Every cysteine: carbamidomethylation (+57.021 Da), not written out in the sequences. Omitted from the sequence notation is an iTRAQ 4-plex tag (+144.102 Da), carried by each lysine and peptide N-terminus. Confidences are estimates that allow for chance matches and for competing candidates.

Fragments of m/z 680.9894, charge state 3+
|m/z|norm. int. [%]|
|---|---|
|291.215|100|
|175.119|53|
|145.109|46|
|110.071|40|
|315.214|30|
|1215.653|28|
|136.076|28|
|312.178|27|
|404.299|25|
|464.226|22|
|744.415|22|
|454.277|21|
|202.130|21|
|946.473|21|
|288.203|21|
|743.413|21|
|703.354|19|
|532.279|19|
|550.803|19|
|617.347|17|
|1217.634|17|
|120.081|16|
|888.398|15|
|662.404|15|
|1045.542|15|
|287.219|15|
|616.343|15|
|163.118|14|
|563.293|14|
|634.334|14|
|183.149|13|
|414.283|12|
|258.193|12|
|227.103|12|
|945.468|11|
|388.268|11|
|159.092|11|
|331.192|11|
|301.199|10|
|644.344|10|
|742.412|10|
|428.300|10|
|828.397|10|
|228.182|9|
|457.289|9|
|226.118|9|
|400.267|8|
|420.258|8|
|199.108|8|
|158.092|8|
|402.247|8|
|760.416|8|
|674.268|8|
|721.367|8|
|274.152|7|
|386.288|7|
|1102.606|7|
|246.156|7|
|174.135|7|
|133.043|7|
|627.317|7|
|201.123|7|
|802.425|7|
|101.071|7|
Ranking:
1. GFDVASVM(ox)SVTLSCDHR | near certain
Elemental formula: C82[13C]3H137N24[15N]O29S2
Precursor mass error: -3.1 ppm
Bond coverage: 9 of 16
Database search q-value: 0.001
Source protein: Dihydrolipoyllysine-residue acetyltransferase component of pyruvate dehydrogenase complex, mitochondrial (Dlat, Q8BMF4)
Precursor neutral mass: 2039.946 Da
Stretches of unproven order: F2-D3, V7-V10, T11-L12, S13-D15
Peak labels: 110.07 imm H; 120.08 imm F; 133.04 imm C(cam); 145.11 whole tag; 158.09 y1-NH3; 174.14 a1; 175.12 y1; 202.13 b1; 312.18 y2; 331.19 b2-H2O; 464.23 b3; 563.29 b4; 634.33 b5; 674.27 y5; 703.35 b6-H2O; 721.37 b6; 802.43 b7-H2O; 888.40 y7

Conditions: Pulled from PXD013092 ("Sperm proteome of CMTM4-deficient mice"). Source organism: Mus musculus. Conditions of this sample: material: sperm; itraq mix: Cmtm4 knockout and wild type. Digested with trypsin. Instrument: Q Exactive.